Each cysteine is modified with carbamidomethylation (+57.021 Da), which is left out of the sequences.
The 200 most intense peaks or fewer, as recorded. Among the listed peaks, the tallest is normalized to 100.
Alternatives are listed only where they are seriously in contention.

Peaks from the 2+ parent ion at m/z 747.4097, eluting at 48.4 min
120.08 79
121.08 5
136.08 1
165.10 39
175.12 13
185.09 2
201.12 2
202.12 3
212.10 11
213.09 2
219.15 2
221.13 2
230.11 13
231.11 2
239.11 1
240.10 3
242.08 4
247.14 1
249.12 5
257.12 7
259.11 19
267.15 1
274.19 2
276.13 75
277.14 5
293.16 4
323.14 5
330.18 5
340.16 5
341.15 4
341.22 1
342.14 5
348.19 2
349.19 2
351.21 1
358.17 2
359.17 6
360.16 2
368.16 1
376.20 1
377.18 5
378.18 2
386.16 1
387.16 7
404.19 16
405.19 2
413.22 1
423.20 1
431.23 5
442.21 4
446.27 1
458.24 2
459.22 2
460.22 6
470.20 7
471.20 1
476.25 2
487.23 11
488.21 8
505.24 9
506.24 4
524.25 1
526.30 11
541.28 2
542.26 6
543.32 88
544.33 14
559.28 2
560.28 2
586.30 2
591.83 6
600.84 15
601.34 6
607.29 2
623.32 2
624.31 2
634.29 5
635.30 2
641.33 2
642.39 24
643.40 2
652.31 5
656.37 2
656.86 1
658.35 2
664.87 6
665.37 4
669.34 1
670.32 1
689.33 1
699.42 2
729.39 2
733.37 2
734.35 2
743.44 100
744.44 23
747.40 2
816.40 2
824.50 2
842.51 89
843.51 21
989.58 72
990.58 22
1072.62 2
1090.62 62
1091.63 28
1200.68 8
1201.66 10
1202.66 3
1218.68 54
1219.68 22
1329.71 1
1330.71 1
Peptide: unknown

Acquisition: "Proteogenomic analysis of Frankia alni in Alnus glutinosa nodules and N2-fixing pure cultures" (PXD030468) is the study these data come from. Conditions of this sample: organism: Frankia alni; strain: ACN14a. For digestion, trypsin was used. Analysis was carried out on Q Exactive HF.